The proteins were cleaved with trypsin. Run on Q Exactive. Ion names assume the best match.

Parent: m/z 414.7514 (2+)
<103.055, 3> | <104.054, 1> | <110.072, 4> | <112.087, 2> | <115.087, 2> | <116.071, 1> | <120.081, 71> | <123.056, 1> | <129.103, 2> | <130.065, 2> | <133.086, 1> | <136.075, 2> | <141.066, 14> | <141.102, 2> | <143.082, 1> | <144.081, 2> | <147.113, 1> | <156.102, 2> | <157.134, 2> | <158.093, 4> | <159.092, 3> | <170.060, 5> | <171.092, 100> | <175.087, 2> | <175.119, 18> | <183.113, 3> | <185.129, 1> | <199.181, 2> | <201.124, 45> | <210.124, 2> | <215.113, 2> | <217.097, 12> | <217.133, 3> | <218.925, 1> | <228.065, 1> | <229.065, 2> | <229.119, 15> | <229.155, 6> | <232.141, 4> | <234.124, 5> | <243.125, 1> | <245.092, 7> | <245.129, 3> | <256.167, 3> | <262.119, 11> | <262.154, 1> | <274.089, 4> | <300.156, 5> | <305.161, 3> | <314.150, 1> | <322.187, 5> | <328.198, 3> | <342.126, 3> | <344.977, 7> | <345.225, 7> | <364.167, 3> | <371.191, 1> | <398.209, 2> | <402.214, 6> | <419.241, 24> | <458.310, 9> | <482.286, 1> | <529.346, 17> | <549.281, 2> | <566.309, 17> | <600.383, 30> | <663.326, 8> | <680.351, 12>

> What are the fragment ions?
175.119 y1+
232.141 y2+
345.225 y3+
458.310 y4+
529.346 y5+
600.383 y6+
229.119 b2+
300.156 b3+
371.191 b4+
158.093 y1-NH3+
215.113 y2-NH3+
328.198 y3-NH3+
201.124 a2+
256.167 int LAA
112.087 R-NH3 immonium

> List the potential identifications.
DLAALIGR [0.99]

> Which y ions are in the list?
y1, y2, y3, y4, y5 and y6.

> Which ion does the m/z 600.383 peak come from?
The signal at m/z 600.383 is annotated y6+: the last 6 residues (AALIGR), charge 1+.